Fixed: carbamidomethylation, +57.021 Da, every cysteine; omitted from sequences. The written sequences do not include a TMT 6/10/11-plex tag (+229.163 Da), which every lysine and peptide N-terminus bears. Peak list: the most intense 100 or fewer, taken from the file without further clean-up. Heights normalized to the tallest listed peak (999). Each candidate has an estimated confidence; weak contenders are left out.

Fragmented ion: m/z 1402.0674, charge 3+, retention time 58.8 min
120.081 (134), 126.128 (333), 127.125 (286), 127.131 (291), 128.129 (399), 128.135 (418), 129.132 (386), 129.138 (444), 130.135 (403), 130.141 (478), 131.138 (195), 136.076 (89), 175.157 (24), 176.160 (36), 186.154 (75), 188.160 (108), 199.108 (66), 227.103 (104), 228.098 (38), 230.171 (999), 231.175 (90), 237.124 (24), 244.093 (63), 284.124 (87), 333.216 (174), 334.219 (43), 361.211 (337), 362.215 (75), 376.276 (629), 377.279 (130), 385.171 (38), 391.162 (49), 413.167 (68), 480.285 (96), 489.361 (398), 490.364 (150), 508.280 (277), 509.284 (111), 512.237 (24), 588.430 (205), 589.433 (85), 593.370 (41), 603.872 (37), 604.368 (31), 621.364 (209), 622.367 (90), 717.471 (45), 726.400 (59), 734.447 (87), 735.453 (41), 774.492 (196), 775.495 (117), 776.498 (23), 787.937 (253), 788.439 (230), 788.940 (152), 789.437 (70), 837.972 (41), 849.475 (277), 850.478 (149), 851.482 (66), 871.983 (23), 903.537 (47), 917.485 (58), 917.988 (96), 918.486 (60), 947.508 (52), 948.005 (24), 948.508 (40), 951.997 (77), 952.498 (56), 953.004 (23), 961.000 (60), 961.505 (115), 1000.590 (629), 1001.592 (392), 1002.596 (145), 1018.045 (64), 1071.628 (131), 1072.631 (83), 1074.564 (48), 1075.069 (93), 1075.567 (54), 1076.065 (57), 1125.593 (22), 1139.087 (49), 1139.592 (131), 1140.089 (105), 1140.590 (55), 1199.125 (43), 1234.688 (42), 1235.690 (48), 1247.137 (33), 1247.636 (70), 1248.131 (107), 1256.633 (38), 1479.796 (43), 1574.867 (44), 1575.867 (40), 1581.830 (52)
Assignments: {"376.276": "y1 +K", "489.361": "y2 +L", "588.430": "y3 +V", "717.471": "y4 +E", "774.492": "y5 +G", "903.537": "y6 +E", "1000.590": "y7 +P", "1071.628": "y8 +A", "1234.688": "y9 +Y", "1479.796": "y12 +GST", "361.211": "b1 +M", "508.280": "b2 +F", "621.364": "b3 +I", "734.447": "b4 +I", "849.475": "b5 +D", "603.872": "b6^2 +K", "1574.867": "b10", "787.937": "b10^2", "917.485": "b12^2 +VC", "961.000": "b13^2 +S", "1074.564": "b15^2 +LN", "1139.087": "b16^2 +E", "951.997": "b13-H2O^2", "1247.137": "b18-H2O^2", "1247.636": "b18-NH3^2", "333.216": "a1", "480.285": "a2", "593.370": "a3", "199.108": "PE-CO internal", "227.103": "PE internal", "244.093": "NE internal", "284.124": "PEG internal", "391.162": "NEF internal", "413.167": "PEGE internal", "512.237": "PEGEV internal", "120.081": "imm. F", "136.076": "imm. Y", "230.171": "intact tag", "126.128": "tag reporter", "127.125": "tag reporter", "127.131": "tag reporter", "128.129": "tag reporter", "128.135": "tag reporter", "129.132": "tag reporter", "129.138": "tag reporter", "130.135": "tag reporter", "130.141": "tag reporter", "131.138": "tag reporter", "231.175": "intact tag M+1", "334.219": "a1 M+1", "362.215": "b1 M+1", "377.279": "y1 M+1", "490.364": "y2 M+1", "509.284": "b2 M+1", "589.433": "y3 M+1", "604.368": "b6^2 M+1", "622.367": "b3 M+1", "735.453": "b4 M+1", "775.495": "y5 M+1", "776.498": "y5 M+2", "788.439": "b10^2 M+1", "788.940": "b10^2 M+2", "789.437": "b10^2 M+3", "850.478": "b5 M+1", "851.482": "b5 M+2", "917.988": "b12^2 M+1", "918.486": "b12^2 M+2", "952.498": "b13-H2O^2 M+1", "953.004": "b13-H2O^2 M+2", "961.505": "b13^2 M+1", "1001.592": "y7 M+1", "1002.596": "y7 M+2", "1072.631": "y8 M+1", "1075.069": "b15^2 M+1", "1075.567": "b15^2 M+2", "1076.065": "b15^2 M+3", "1235.690": "y9 M+1", "1248.131": "b18-NH3^2 M+1", "1575.867": "b10 M+1"}
Putative peptide: MFIIDKVDGD(-18.01)VCSLNEFSITGSTYAPEGEVLK (prob. 0.65); else MFIIDKVD(-18.01)GDVCSLNEFSITGSTYAPEGEVLK (prob. 0.25)
The site of the modification is ambiguous.
Protein: Sarcoplasmic/endoplasmic reticulum calcium ATPase 1 (Atp2a1, Q8R429)
Protein positions: 366-397
Taxon: Mus musculus
Neutral mass: 4203.180 Da

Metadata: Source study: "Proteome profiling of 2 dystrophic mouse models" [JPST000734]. Organism(s): Mus musculus. Sample details: strain: C57BL/6 background; material: tibialis anterior muscle; health: mixed: healthy and Duchenne muscular dystrophy models; multiplexed genotypes: wild type, mdx, mdx52 (3 mice each); fraction: IEF fraction 29. Protein cleavage by trypsin. Acquisition details: instrument Q Exactive, fragmentation HCD.